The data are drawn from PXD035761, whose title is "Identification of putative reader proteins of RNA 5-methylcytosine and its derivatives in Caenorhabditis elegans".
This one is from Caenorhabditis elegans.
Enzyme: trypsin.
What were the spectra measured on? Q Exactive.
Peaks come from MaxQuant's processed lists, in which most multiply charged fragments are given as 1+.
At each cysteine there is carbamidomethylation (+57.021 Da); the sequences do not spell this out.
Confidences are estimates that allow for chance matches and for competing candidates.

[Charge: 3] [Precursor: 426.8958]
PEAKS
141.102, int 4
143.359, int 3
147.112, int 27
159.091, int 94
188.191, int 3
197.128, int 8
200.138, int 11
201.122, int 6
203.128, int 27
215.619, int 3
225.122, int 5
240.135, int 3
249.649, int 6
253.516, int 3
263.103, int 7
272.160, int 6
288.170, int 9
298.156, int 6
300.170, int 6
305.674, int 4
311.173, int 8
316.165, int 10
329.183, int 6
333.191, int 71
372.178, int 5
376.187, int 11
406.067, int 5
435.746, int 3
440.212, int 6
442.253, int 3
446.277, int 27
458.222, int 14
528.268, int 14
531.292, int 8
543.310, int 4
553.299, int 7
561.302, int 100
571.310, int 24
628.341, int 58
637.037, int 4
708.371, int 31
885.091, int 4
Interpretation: AKEELFDLWK
Certainty: secure
Calculated mass: 1277.6656 Da; Precursor error: -0.0 ppm; Backbone bonds with an ion: 8 of 9; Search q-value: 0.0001; Organism: Caenorhabditis elegans
Peak assignments:
mz,ion
147.112,y1 +K
333.191,y2 +W
446.277,y3 +L
561.302,y4 +D
708.371,y5 +F
200.138,b2 +AK
329.183,b3 +E
458.222,b4 +E
571.310,b5 +L
316.165,y2-NH3
311.173,b3-H2O
440.212,b4-H2O
553.299,b5-H2O
543.310,a5
263.103,internal-FD
300.170,internal-LW
372.178,internal-EEL
376.187,internal-LFD
159.091,immonium W